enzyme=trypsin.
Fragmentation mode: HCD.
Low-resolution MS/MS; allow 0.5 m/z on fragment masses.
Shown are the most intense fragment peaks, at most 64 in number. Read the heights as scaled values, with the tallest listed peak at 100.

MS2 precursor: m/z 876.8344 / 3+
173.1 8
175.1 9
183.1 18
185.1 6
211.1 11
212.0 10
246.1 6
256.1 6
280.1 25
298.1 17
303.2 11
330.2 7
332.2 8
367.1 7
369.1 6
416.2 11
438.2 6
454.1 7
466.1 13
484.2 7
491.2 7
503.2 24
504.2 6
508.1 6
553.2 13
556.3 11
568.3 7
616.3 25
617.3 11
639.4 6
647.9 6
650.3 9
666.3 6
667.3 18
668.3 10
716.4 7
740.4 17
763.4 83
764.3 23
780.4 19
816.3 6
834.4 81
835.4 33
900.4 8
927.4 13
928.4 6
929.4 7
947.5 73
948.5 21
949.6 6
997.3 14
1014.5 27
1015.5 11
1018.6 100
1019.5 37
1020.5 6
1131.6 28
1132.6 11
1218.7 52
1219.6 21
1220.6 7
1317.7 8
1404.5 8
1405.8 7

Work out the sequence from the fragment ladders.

The uncharged mass of the precursor at m/z 876.8344 (3+) is 2627.481 Da.

The y ions, taken from the C-terminus, build up from water plus a proton (19.018):
y1 175.1: +156.1 = R
y2 246.1: +71.0 = A
y3 303.2: +57.1 = G
y4 416.2: +113.0 = L/I
y5 503.2: +87.0 = S
y6 616.3: +113.1 = L/I
y7 763.4: +147.1 = F
y8 834.4: +71.0 = A
y9 947.5: +113.1 = L/I
y10 1018.6: +71.1 = A
y11 1131.6: +113.0 = L/I
y12 1218.7: +87.1 = S
y13 1317.7: +99.0 = V
Mass difference, last y ion to MH+: 1310.8 = a gap of unknown composition

b series from the N-terminal end, starting value H+ (1.007):
b 454.1: +453.1 = a gap of unknown composition
b 568.3: +114.2 = N
b 667.3: +99.0 = V
b 780.4: +113.1 = L/I
b 927.4: +147.0 = F
b 1014.5: +87.1 = S

b 1014.5 plus y 1317.7 differs from the neutral mass plus two protons by 297.3 = a mass that would fit C(+57.02) + H

So far the sequence reads <453.1>NVLFS<297.3>VSLALAFLSLGAR, with masses in place of the unread parts. L stands for leucine or isoleucine, which have the same mass.

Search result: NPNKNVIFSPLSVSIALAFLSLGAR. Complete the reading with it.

453.1: NPNK, 453.234 by calculation
297.3: PLS, 297.169 by calculation
The peptide's calculated mass is 2627.480 Da.

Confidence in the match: 0.99
Peaks accounted for: 175.1 y1, 246.1 y2, 303.2 y3, 416.2 y4, 503.2 y5, 616.3 y6, 763.4 y7, 834.4 y8, 947.5 y9, 1018.6 y10, 1131.6 y11, 1218.7 y12, 1317.7 y13, 454.1 b4, 568.3 b5, 667.3 b6, 780.4 b7, 927.4 b8, 1014.5 b9, 556.3 b10^2, 816.3 y8-H2O, 929.4 y9-H2O, 650.3 b6-NH3, 740.4 b14-H2O^2, 298.1 a3, 504.2 y5 iso1, 617.3 y6 iso1, 668.3 b6 iso1, 764.3 y7 iso1, 835.4 y8 iso1, 928.4 b8 iso1, 948.5 y9 iso1, 1015.5 b9 iso1, 1019.5 y10 iso1, 1132.6 y11 iso1, 1219.6 y12 iso1